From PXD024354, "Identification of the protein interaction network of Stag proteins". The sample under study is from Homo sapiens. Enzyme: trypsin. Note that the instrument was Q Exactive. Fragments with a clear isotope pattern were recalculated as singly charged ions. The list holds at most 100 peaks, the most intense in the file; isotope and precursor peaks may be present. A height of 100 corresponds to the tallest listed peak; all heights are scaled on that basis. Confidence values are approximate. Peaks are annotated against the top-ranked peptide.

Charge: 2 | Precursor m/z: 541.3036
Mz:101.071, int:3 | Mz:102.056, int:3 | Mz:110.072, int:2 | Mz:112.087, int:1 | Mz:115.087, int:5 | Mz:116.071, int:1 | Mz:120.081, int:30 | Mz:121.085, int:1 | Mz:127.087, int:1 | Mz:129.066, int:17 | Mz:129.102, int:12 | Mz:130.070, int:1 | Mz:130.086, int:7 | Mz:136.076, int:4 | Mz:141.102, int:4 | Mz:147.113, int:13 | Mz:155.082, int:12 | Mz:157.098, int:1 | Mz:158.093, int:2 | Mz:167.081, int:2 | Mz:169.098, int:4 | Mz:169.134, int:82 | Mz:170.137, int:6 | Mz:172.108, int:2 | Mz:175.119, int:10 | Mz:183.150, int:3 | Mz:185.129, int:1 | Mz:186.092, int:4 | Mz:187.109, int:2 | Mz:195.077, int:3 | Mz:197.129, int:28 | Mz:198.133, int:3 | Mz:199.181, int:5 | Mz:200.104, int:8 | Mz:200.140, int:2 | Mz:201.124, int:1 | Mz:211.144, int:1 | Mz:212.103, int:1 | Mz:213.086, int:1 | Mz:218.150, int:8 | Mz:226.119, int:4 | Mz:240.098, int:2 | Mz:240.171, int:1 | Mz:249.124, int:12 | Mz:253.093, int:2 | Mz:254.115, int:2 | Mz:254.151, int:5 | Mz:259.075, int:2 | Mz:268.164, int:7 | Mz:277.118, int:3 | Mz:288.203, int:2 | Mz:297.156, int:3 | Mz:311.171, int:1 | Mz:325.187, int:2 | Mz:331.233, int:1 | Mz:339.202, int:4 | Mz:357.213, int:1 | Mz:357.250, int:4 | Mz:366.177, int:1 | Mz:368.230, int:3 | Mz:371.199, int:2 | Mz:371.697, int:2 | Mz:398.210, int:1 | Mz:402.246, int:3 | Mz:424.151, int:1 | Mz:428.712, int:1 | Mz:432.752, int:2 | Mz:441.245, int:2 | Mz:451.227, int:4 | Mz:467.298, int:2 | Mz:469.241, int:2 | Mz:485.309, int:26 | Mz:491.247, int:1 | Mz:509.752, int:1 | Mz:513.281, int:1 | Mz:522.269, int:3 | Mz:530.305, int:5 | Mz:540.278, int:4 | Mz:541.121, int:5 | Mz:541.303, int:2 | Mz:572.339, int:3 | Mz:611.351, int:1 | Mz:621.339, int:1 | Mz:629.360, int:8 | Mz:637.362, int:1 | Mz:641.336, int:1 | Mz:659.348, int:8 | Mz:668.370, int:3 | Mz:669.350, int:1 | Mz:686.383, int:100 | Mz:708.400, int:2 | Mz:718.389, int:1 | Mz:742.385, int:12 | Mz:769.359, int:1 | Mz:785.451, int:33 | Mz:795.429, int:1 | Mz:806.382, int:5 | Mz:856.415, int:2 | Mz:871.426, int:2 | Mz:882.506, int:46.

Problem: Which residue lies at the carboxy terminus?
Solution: Lysine, i.e. K.

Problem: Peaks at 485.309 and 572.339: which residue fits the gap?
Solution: The distance between the peaks is 87.030, which fits the residue mass of serine (S), 87.032.

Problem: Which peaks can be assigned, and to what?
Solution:
101.071: a2
127.087: int PG-CO
129.066: b2
129.102: y1-H2O
130.070: b2 isotope
130.086: y1-NH3
141.102: int AP-CO
147.113: y1
155.082: int PG
157.098: int VG
169.098: int AP
169.134: int PV-CO
170.137: int PV-CO isotope
172.108: a3
185.129: int LA
197.129: int PV
198.133: int PV isotope
200.104: b3
200.140: y2-H2O
201.124: y2-NH3
218.150: y2
226.119: int GAP
254.151: int PVG
268.164: int APV
297.156: b4
311.171: int PVGG
325.187: int GAPV
331.233: y3
339.202: int PGLA
432.752: y10-H2O++
485.309: y5
541.303: precursor++
572.339: y6
611.351: y7-H2O
629.360: y7
668.370: y8-H2O
686.383: y8
785.451: y9
882.506: y10

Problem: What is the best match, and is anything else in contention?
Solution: AGAPVGGSPGLAK
Estimated probability: 99%
Close rivals: n/a

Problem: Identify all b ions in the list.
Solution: b2, b3 and b4.

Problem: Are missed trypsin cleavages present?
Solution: No.

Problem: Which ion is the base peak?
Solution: m/z 686.383 represents y8, namely the last 8 residues (GGSPGLAK), charge 1+.

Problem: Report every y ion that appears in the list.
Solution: y1, y2, y3, y5, y6, y7, y8, y9 and y10.